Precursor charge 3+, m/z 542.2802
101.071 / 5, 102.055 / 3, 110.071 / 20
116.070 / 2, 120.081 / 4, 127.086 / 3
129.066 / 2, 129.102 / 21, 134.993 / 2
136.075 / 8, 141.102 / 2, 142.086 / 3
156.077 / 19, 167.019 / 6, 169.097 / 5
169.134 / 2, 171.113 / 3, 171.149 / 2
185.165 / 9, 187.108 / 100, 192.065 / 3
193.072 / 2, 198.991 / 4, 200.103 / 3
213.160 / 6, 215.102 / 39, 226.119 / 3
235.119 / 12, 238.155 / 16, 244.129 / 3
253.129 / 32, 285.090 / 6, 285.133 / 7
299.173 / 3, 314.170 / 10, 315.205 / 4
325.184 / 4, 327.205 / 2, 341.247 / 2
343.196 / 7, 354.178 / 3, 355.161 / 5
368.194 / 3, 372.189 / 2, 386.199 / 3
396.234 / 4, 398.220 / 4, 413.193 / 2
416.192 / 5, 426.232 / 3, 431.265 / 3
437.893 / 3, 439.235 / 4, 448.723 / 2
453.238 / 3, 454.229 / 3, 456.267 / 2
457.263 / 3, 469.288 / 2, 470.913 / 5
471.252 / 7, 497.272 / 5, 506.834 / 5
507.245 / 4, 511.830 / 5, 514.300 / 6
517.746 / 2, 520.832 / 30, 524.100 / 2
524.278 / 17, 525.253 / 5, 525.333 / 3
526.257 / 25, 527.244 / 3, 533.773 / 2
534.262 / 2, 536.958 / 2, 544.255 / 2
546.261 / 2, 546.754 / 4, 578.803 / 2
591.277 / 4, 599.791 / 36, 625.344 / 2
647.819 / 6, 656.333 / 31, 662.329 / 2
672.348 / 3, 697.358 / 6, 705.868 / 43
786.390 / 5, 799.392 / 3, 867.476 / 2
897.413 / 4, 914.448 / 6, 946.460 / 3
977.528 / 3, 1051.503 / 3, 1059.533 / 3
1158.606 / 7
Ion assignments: 156.077 is y1 +H | 253.129 is y2 +P | 416.192 is y3 +Y | 544.255 is y4 +Q | 672.348 is y5 +K | 786.390 is y6 +N | 914.448 is y7 +Q | 1051.503 is y8 +H | 526.257 is y8++ | 599.791 is y9++ +F | 656.333 is y10++ +I | 437.893 is y10+++ | 705.868 is y11++ +V | 470.913 is y11+++ | 215.102 is b2 +DV | 314.170 is b3 +V | 235.119 is y2-H2O | 897.413 is y7-NH3 | 517.746 is y8-NH3++ | 591.277 is y9-NH3++ | 647.819 is y10-NH3++ | 697.358 is y11-NH3++ | 187.108 is a2 | 185.165 is int VI-CO | 213.160 is int VI | 285.133 is int FH | 398.220 is int IFH | 413.193 is int FHQ | 101.071 is immonium Q | 110.071 is immonium H | 120.081 is immonium F | 136.075 is immonium Y
Best match: DVVIFHQNKQYPH
Posterior probability: 99%
Mass error: +1.8 ppm
Cleavages seen: 11 of 12
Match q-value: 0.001
Measured neutral mass: 1623.819 Da
Stretches of unproven order: D1-V2

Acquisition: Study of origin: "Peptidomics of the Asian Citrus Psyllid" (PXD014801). Sample: Diaphorina citri. Keep in mind that nobody digested this sample with a protease before measuring it. Data acquired on Orbitrap Fusion Lumos.